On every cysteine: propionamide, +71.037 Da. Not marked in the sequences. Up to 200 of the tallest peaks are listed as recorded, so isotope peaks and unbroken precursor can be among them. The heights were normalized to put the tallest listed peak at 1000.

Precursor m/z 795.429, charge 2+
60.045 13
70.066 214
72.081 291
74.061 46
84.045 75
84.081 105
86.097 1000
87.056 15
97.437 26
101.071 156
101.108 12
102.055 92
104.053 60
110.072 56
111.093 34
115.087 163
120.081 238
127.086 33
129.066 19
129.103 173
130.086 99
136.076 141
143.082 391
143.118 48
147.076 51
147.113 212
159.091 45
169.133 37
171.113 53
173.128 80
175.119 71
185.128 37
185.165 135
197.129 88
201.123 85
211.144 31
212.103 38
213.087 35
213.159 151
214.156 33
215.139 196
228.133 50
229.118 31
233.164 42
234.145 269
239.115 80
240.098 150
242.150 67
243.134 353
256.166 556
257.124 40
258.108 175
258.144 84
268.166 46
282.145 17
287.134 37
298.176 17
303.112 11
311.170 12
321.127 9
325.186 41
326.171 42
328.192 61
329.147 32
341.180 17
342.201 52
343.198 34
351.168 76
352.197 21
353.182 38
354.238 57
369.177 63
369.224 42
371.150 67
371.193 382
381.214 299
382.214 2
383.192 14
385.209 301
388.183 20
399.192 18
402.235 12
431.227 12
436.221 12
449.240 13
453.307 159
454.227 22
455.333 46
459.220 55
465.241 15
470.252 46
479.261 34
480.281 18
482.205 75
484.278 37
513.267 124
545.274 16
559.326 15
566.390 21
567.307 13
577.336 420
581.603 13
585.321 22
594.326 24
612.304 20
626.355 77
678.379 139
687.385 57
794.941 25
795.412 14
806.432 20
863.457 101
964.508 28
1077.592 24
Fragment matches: 86.10 -> imm(L/I); 256.17 -> b2; 577.34 -> y5; 143.08 -> b1; 371.19 -> LEQ internal; 243.13 -> LE internal; 385.21 -> b3; 381.21 -> y3; 72.08 -> imm(V); 234.15 -> y2; 120.08 -> imm(F); 70.07 -> imm(P); 147.11 -> y1; 215.14 -> LT internal; 258.11 -> EQ internal; 129.10 -> y1-H2O; 115.09 -> a1; 101.07 -> imm(Q); 240.10 -> EQ-H2O internal; 678.38 -> y6; 513.27 -> b4; 84.08 -> imm(K-NH3); 863.46 -> y8; 130.09 -> y1-NH3; 102.06 -> imm(E); 197.13 -> PV internal; 626.36 -> b5; 84.05 -> imm(E-H2O); 242.15 -> QL internal; 74.06 -> imm(T); 325.19 -> QLT-H2O internal; 353.18 -> LEQ-H2O internal; 287.13 -> TGQ internal; 484.28 -> LEQL internal; 169.13 -> PV-CO internal; 343.20 -> QLT internal; 214.16 -> QL-CO internal; 964.51 -> y9; 594.33 -> y11-H2O^2; 1077.59 -> y10; 806.43 -> y7; 388.18 -> TGQT internal; 480.28 -> y4; 298.18 -> TPV internal; 559.33 -> y5-H2O; 60.05 -> imm(S); 101.11 -> imm(K); 431.23 -> PVFS internal; 382.21 -> y3+i
Proposed peptides:
  [Carbamyl]-VLEQLTGQTPVFSK | probable, 90%
Mods: carbamylation on the N-terminus
Molecular formula: C71H116N18O23
Calculated monoisotopic mass: 1588.8461 Da
Cleavages seen: 13 of 13
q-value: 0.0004
Protein match: Large ribosomal subunit protein uL5 (RPL11, P62913)
Residues: 39-52
Stretches of unproven order: none

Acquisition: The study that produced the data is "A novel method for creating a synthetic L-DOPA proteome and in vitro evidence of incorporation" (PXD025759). The analysed material came from Homo sapiens. Experimental condition: strain: SH-SY5Y; material: cell lysate tryptic digest (pooled, untreated cells); treatment: none (unconverted control digest); dose: none. Proteins were digested with trypsin. MS instrument: Q Exactive.